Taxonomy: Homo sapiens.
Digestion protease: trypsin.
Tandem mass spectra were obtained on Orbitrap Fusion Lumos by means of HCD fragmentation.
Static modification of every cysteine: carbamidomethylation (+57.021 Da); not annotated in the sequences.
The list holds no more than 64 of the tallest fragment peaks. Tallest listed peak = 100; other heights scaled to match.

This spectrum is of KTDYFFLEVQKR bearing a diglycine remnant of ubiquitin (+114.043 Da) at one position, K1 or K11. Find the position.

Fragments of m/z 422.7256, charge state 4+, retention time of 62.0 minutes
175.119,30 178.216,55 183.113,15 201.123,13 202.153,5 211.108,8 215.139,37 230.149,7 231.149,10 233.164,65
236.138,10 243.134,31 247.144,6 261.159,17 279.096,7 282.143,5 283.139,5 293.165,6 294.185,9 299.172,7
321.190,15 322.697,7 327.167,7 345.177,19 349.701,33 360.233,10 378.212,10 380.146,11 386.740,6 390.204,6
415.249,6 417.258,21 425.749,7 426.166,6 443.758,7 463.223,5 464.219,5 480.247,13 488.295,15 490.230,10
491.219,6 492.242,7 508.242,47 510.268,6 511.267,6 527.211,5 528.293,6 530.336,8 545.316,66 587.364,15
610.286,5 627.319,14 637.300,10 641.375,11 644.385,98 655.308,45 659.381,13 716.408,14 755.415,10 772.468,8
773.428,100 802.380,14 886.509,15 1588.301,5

Fits K11, not K1: y3+ at 545.316, y4+ at 644.385 and y5+ at 773.428. Answer: K11 (KTDYFFLEVQK[GG]R).

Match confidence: 99%
Annotated peaks:
ion	m/z
y5+	773.43
y4+	644.39
y3+	545.32
int. FL-CO	233.16
b4+	508.24
b5+	655.31
int. LE-CO	215.14
int. LE	243.13
y1+	175.12
y2+	417.26
b3+	345.18
int. FL	261.16
y6+	886.51
b6+	802.38
b10-H2O++	627.32
a4+	480.25
int. TDY	380.15
y5-H2O+	755.42
y5-H2O++	378.21
b5-H2O+	637.30
b4-H2O+	490.23
y6++	443.76
b3-H2O+	327.17
y4++	322.70
b2+	230.15
int. DY	279.10
b4-NH3+	491.22
int. DYF	426.17
int. FLE	390.20
y3-NH3+	528.29
int. TDYF	527.21
a2+	202.15